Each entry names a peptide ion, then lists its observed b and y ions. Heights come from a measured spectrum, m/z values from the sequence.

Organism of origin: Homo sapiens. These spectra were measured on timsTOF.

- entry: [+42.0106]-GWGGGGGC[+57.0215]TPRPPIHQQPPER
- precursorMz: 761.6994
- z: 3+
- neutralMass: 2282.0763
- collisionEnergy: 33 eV
m/z	intensity (%)	annotation
286.119	48	b2
343.140	48	b3
400.162	32	b4
498.267	81	y4
599.820	69	y10++
726.397	63	y12++
754.384	35	y6
765.357	71	b15++
885.447	62	y15++
913.958	100	y16++
970.979	56	y18++
999.490	85	y19++
1085.458	41	b11

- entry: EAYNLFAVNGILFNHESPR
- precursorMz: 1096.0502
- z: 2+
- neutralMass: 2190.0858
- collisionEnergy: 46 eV
m/z	intensity (%)	annotation
591.277	61	b5
886.417	100	y7
1022.494	65	b9
1079.516	36	b10
1283.649	50	y11
1382.718	98	y12

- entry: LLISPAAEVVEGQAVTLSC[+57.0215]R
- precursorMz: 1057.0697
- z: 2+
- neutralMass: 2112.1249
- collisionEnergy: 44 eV
m/z	intensity (%)	annotation
335.150	79	y2
427.292	61	b4
524.344	90	b5
535.266	52	y4
595.381	61	b6
636.313	100	y5
666.419	69	b7
735.382	39	y6
795.461	50	b8
806.419	56	y7
894.529	47	b9
991.499	48	y9
993.598	66	b10
1120.542	58	y10
1122.641	54	b11
1179.662	48	b12
1219.610	50	y11
1318.678	59	y12
1518.758	51	y14

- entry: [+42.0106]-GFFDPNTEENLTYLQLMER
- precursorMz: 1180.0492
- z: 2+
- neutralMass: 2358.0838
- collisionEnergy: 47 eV
m/z	intensity (%)	annotation
304.162	100	y2
435.202	75	y3
509.203	60	b4
548.286	56	y4
606.256	39	b5
676.345	75	y5
720.299	43	b6
789.429	43	y6
950.389	85	b8
952.492	39	y7
1053.540	30	y8
1280.667	22	y10

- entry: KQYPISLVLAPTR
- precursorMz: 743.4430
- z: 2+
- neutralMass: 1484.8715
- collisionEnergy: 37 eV
m/z	intensity (%)	annotation
257.161	27	b2
373.219	41	y3
420.224	12	b3
444.257	36	y4
517.277	26	b4
557.341	30	y5
630.361	34	b5
656.409	49	y6
717.393	25	b6
769.493	21	y7
830.477	16	b7
856.525	42	y8
929.545	27	b8
969.609	19	y9
1042.630	23	b9
1066.662	100	y10
1113.667	22	b10
1229.725	13	y11
1357.784	16	y12